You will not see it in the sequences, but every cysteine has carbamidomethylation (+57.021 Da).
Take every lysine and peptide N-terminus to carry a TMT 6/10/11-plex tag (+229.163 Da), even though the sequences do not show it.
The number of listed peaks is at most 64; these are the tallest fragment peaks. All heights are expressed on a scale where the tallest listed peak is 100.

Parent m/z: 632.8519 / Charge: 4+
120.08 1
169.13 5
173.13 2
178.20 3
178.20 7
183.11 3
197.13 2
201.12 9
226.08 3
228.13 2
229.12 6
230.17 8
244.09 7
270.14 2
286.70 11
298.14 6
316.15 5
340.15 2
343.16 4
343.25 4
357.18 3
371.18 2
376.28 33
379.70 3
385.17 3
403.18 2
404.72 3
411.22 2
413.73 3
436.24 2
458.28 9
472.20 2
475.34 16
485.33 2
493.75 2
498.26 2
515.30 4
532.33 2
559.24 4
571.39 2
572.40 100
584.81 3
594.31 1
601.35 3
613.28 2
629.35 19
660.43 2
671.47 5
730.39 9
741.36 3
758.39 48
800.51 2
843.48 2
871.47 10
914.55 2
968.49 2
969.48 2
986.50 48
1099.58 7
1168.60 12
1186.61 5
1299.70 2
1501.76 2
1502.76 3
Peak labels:
mz,ion
572.40,y3
986.50,b7
758.39,b5
376.28,y1
629.35,b4
475.34,y2
1168.60,b9-H2O
286.70,y3 2+
871.47,b6
730.39,a5
201.12,int. LS
458.28,b2
230.17,tag ion
1099.58,b8
244.09,int. NE
229.12,int. LD
298.14,int. DLS-H2O
316.15,int. DLS
671.47,y4
1186.61,b9
169.13,int. VP-CO
343.25,b1
515.30,b3
343.16,int. DLN
226.08,int. NE-H2O
183.11,int. LS-H2O
601.35,a4
741.36,b5-NH3
1502.76,b12 isotope
357.18,int. NEL
228.13,int. LN
1501.76,b12
173.13,int. LS-CO
969.48,b7-NH3
472.20,int. NELD
197.13,int. VP
800.51,y5
403.18,int. SLSD
843.48,a6
914.55,y6
1299.70,b10
968.49,b7-H2O
Candidates:
* LDGNELDLSLSDLNEVPVK, firm
Elemental formula: C105[13C]8H188N24[15N]2O38
Monoisotopic mass: 2527.3787 Da
Mass error: -0.1 ppm
Share of listed intensity explained: 89%
Bonds covered: 17 of 18
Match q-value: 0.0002
From protein: Leucine-rich repeat-containing protein 59 (Lrrc59, Q922Q8)
Location: 15-33
Organism: Mus musculus
Precursor neutral mass: 2527.378 Da
Order not fixed by the main ion series: S11-D12

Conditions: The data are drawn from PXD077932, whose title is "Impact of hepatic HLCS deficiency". Species sampled: Mus musculus. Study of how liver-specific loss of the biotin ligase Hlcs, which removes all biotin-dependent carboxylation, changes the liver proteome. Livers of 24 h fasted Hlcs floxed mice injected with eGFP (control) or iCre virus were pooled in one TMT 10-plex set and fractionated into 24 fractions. Experimental condition: run type: fraction series; material: liver; genotype: Hlcs floxed; time: 24 h fasted; tmt mix: eGFP-injected control and iCre-injected Hlcs liver knockout; fraction: 1. The digestion used trypsin. Note that the data were acquired on Orbitrap Fusion Lumos with HCD fragmentation.